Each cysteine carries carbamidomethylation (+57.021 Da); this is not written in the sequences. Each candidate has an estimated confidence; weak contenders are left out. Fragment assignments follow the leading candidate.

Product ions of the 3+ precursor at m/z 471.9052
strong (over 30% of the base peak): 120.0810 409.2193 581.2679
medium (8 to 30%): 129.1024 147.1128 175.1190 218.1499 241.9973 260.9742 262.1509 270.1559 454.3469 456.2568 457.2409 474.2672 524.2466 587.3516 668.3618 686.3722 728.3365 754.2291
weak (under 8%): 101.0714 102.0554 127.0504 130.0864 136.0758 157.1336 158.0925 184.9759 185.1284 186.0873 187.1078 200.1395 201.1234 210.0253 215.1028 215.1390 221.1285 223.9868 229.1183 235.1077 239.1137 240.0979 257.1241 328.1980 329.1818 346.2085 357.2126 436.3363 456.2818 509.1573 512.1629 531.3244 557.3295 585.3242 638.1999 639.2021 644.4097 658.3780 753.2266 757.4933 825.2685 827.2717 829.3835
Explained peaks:
- y1 +R, 175.1190
- y2 +S, 262.1509
- y3 +F, 409.2193
- y4 +D, 524.2466
- y5 +G, 581.2679
- y6 +F, 728.3365
- y7 +T, 829.3835
- b3 +KID, 357.2126
- b4 +V, 456.2818
- b5 +E, 585.3242
- b6 +T, 686.3722
- y1-NH3, 158.0925
- b6-H2O, 668.3618
- a5, 557.3295
- a6, 658.3780
- internal DV-CO, 187.1078
- internal ID-CO, 201.1234
- internal DV, 215.1028
- internal ID, 229.1183
- internal FS, 235.1077
- immonium E, 102.0554
- immonium F, 120.0810
Leading candidate: KIDVETFGDFSR (confidence 99%)
Formula: C63H96N16O21 | Calculated mass: 1412.6936 Da | Mass error: +0.1 ppm | Matched intensity: 49% | Cleavages seen: 9 of 11 | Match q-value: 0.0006 | Residues whose order the peaks leave open: K1-D3

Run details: The sample analysed here came from Nicotiana benthamiana. Recorded for this sample: material: leaf; extract: streptavidin-enriched biotinylated proteins; treatment: biotin labelling; method: Q Exactive HF, top7; pooled peak list. For digestion, trypsin was used. These are deconvoluted peaks, so an ion of higher charge, the precursor included, can appear at its 1+ m/z.